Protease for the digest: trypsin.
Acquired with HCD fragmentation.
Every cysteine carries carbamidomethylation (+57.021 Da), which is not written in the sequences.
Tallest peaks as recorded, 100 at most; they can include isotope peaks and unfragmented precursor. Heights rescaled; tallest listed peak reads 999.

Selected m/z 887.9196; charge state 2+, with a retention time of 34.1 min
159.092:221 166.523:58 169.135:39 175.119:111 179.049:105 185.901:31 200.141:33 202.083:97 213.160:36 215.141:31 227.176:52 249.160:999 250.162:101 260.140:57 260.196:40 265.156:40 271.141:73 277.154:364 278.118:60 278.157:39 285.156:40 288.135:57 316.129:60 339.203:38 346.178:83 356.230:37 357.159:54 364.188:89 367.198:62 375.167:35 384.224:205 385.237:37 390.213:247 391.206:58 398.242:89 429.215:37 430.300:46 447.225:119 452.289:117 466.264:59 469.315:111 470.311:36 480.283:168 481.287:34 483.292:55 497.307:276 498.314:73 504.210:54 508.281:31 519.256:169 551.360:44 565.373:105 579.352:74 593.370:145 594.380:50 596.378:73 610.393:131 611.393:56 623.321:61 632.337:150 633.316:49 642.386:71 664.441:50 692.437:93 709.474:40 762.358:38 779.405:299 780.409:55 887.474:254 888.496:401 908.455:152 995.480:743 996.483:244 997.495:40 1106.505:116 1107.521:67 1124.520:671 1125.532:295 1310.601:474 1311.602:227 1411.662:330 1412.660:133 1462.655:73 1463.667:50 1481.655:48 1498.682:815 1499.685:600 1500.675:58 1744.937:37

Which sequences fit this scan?
YISTWESEFLESQR (99%)

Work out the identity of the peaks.
m/z 159.09: imm. W
m/z 175.12: y1
m/z 249.16: a2
m/z 250.16: a2 13C
m/z 260.14: int. TW-CO
m/z 277.15: b2
m/z 278.16: b2 13C
m/z 288.14: int. TW
m/z 316.13: int. WE
m/z 346.18: b3-H2O
m/z 357.16: int. STW-H2O
m/z 364.19: b3
m/z 375.17: int. STW
m/z 390.21: y3
m/z 447.23: b4-H2O
m/z 504.21: int. STWE
m/z 519.26: y4
m/z 632.34: y5
m/z 779.41: y6
m/z 780.41: y6 13C
m/z 908.46: y7
m/z 995.48: y8
m/z 996.48: y8 13C
m/z 997.50: y8 13C2
m/z 1106.51: y9-H2O
m/z 1124.52: y9
m/z 1125.53: y9 13C
m/z 1310.60: y10
m/z 1311.60: y10 13C
m/z 1411.66: y11
m/z 1412.66: y11 13C
m/z 1481.66: y12-NH3
m/z 1498.68: y12
m/z 1499.69: y12 13C

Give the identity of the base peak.
The peak at m/z 249.160 comes from a2, that is, the first 2 residues (YI), charge 1+, minus CO.

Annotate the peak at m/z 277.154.
m/z 277.154, ion b2, the first 2 residues (YI), charge 1+.

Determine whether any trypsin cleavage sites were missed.
Count: 0.

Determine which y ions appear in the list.
y1, y3, y4, y5, y6, y7, y8, y9, y10, y11 and y12.